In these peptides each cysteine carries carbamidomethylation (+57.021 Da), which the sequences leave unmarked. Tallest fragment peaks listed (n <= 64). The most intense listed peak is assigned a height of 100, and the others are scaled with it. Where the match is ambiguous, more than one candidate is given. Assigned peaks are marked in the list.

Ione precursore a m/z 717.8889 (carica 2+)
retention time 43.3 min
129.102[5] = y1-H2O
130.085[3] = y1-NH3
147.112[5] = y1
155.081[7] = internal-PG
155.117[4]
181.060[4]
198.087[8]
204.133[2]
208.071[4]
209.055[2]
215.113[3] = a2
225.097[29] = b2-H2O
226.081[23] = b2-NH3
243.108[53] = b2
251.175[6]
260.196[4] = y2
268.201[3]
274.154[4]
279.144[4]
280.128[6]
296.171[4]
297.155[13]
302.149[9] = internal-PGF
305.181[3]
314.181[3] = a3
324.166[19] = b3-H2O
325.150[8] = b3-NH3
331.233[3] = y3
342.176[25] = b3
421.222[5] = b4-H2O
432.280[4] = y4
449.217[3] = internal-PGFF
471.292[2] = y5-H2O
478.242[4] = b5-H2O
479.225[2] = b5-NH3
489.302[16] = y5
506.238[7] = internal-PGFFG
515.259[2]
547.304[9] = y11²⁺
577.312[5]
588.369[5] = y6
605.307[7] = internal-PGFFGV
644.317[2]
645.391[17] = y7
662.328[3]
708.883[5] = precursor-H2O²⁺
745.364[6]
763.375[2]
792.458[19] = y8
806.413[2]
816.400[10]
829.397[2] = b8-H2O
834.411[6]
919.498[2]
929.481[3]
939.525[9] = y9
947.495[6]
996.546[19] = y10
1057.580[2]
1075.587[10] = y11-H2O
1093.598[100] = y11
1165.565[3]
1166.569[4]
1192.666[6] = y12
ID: QNVPGFFGVGTALK, 0.99
Modifications: none | Molecular formula: C67H103N17O18 | Theoretical neutral mass: 1433.7667 Da | Matched intensity: 78% | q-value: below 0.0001 | Source protein: Phosphoenolpyruvate carboxylase (Fjoh_2806, A5FG47) | Residues: 704-717 | Precursor neutral mass: 1433.763 Da

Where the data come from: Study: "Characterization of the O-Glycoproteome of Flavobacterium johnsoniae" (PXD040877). Source organism: Flavobacterium johnsoniae UW101. The sample: strain: UW101; extract: SDS-PAGE gel bands, trypsin digest. Digestion protease: trypsin. The data come from Orbitrap Fusion Lumos.